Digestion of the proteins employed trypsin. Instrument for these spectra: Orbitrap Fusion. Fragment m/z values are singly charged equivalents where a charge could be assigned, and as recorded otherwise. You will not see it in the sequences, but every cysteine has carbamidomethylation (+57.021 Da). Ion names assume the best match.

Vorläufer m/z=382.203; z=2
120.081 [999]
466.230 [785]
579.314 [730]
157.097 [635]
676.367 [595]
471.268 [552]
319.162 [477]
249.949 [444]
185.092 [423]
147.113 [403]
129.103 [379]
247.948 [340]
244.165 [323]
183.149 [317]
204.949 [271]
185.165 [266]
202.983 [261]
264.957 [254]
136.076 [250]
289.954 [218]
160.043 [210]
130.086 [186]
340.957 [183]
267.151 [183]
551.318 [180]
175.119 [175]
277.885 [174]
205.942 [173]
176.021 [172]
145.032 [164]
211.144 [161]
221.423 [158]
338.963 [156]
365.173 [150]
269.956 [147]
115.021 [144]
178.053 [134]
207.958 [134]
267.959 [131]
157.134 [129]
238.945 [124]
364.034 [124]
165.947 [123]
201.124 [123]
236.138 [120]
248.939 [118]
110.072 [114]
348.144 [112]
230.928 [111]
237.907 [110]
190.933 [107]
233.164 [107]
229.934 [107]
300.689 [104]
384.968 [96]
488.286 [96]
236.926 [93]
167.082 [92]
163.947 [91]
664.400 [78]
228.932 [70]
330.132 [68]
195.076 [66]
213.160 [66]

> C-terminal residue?
Lysine, symbol K.

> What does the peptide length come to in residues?
The peptide has 7 residues.

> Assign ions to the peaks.
120.081 immonium F, 466.230 y4, 579.314 y5, 157.097 a2, 676.367 y6, 319.162 y3, 185.092 b2, 147.113 y1, 129.103 y1-H2O, 130.086 y1-NH3, 167.082 b2-H2O

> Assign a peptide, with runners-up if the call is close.
1. SPLFGDK | 98%

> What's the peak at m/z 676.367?
At m/z 676.367 the ion is y6, which denotes the last 6 residues (PLFGDK), charge 1+.

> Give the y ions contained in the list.
y1, y3, y4, y5 and y6.

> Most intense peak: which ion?
m/z 120.081, ion immonium F, the immonium ion of phenylalanine.

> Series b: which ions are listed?
b2.